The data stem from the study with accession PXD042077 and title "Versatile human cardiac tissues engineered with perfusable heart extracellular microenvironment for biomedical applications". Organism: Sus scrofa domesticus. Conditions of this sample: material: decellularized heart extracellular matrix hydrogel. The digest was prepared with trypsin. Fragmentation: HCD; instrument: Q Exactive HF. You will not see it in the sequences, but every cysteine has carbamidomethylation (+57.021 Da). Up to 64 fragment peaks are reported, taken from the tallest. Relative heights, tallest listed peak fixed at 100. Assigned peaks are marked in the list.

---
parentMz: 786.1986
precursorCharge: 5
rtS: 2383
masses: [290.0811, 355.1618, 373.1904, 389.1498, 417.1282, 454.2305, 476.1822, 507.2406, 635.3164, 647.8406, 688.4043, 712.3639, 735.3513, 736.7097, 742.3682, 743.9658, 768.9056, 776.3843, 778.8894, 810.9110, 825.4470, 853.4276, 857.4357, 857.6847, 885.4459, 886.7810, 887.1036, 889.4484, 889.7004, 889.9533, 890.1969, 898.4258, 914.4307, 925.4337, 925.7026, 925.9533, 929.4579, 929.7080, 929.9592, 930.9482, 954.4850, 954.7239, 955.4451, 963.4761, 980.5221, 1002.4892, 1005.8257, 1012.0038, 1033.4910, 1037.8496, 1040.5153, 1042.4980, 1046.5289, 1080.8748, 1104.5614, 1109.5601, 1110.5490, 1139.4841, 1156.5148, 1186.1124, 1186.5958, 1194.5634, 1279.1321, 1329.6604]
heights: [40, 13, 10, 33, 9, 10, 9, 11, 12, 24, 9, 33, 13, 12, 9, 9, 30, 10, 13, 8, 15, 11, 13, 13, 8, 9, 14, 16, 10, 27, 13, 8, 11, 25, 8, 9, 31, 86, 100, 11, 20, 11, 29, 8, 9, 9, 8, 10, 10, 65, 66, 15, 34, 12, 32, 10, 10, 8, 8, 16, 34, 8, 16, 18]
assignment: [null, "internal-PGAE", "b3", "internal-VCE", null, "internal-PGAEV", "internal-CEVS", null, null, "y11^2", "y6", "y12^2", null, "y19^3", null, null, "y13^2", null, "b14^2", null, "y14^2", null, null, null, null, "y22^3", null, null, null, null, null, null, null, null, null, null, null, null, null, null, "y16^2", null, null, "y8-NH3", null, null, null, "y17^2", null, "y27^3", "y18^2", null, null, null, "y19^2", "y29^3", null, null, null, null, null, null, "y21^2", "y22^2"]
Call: LVCEVSKPGAEVTWYKGDEEIIETGRYEILTEGR (very high, 99%)
Modifications: only the fixed ones | Formula: C173H272N44O58S | Explained intensity: 38% | Bonds covered: 15 of 33 | Stretches of unproven order: L1-C3, E4-V5, S6-K7, P8-V12, T24-E28, I29-R34